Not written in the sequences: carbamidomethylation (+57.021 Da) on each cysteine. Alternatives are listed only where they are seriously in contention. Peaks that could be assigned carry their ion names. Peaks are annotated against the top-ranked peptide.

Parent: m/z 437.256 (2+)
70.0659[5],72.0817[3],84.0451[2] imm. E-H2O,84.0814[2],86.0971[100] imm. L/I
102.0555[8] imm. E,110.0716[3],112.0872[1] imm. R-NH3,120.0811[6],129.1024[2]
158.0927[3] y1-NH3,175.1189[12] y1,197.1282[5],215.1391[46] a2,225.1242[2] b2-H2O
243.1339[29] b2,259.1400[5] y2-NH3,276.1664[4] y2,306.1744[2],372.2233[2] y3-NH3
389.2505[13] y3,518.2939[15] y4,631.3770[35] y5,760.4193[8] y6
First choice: LELELTR
P(correct): 99%
Modifications: none
Backbone bonds with an ion: 6 of 6
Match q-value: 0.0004
Protein: Protein Daple (CCDC88C, Q9P219)
Residues: 328-334
Neutral mass: 872.497 Da

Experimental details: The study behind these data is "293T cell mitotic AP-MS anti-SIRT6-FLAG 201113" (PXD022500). The sample derives from Homo sapiens. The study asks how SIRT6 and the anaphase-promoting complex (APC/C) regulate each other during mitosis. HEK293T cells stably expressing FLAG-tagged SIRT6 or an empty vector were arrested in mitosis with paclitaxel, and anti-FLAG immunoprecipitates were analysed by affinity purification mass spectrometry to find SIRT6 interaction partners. Conditions of this sample: strain: HEK293T; material: cells; treatment: paclitaxel (mitotic arrest); time: mitosis; medium: DMEM with 10% fetal bovine serum; extract: anti-FLAG immunoprecipitation, in-gel digest. Digested with trypsin. Setup: Q Exactive HF, HCD.